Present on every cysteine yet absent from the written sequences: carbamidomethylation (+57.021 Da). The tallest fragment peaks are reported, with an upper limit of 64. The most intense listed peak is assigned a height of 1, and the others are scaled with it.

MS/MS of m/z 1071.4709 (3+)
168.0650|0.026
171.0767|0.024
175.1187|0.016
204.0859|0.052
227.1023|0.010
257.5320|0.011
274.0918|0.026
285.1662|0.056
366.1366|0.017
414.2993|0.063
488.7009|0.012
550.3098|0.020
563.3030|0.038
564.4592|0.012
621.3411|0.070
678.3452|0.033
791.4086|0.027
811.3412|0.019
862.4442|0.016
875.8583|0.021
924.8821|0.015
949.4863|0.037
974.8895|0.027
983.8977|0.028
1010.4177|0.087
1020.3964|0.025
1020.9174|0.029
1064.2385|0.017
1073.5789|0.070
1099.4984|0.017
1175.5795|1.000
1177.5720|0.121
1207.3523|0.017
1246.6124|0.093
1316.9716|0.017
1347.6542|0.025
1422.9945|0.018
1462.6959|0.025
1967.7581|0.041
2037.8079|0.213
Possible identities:
1) GARPPAAGPGGDEDEDEEDTAPESALDTSLDK	90%
Mods: none
Chemical formula: C130H202N36O59
Theoretical neutral mass: 3211.3913 Da
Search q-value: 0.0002
Fragment ions:
internal PE	227.10
b3	285.17
b6	550.31
y5	563.30
b7	621.34
y7	791.41
b17++	811.34
y8	862.44
b18++	875.86
y9	949.49
b20-H2O++	974.89
b20++	983.90
b21-H2O++	1010.42
y11	1175.58
y12	1246.61
y13	1347.65
y14	1462.70
b21	2037.81

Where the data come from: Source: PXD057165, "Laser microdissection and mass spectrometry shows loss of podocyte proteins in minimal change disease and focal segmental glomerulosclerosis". Sample: Homo sapiens. Observational proteomic study comparing podocyte proteins in laser-microdissected glomeruli from kidney biopsies of adults with minimal change disease and primary focal segmental glomerulosclerosis against membranous nephropathy (proteinuric control) and time-zero kidney transplant biopsies (nonproteinuric control). Each case was processed and analysed separately by label-free LC-MS/MS. The sample: material: kidney glomeruli (laser-microdissected, FFPE biopsy); clinical group: primary focal segmental glomerulosclerosis. Protease used: trypsin. The mass spectrometer was Q Exactive.